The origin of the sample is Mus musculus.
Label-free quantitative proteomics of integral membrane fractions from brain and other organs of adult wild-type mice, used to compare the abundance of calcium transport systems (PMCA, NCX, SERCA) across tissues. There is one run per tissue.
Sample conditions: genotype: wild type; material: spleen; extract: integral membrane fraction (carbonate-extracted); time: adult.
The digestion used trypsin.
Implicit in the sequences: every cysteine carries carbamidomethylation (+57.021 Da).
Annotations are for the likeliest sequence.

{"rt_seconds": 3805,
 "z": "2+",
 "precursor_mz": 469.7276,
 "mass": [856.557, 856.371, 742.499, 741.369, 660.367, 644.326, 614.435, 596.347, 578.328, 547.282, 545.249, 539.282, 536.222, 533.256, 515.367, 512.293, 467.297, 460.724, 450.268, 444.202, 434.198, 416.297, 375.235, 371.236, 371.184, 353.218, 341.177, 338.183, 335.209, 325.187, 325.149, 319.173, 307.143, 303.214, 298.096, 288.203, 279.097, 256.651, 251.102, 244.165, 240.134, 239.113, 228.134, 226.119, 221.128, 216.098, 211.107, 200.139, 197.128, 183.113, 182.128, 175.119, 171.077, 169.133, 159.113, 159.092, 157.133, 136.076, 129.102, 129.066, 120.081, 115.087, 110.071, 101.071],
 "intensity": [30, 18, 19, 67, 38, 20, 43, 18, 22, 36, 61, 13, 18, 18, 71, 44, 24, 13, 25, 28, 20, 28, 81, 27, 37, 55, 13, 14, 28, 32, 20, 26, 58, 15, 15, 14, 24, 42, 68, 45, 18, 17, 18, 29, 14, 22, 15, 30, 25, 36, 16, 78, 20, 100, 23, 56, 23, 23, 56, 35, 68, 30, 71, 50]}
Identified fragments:
175.119  y1+ +R
288.203  y2+ +L
375.235  y3+ +S
512.293  y4+ +H
256.651  y4++
341.177  y5-NH3++
460.724  prec-H2O++
101.071  imm. Q
110.071  imm. H
159.092  imm. W
Best match: [-17.0265]-QEWHSLR
Match probability: 98%
Molecular formula: C42H59N13O12
Monoisotopic mass: 937.4406 Da
Error: +0.0 ppm
Explained intensity: 21%
Bond coverage: 4 of 6
Species: Mus musculus
Measured neutral mass: 937.441 Da
Apparently also in the isolation window: TNSTFNQVVLKR [z=3] - b2+ 216.098, y2+ 303.214, y3+ 416.297, y4+ 515.367, y5+ 614.435, y6+ 742.499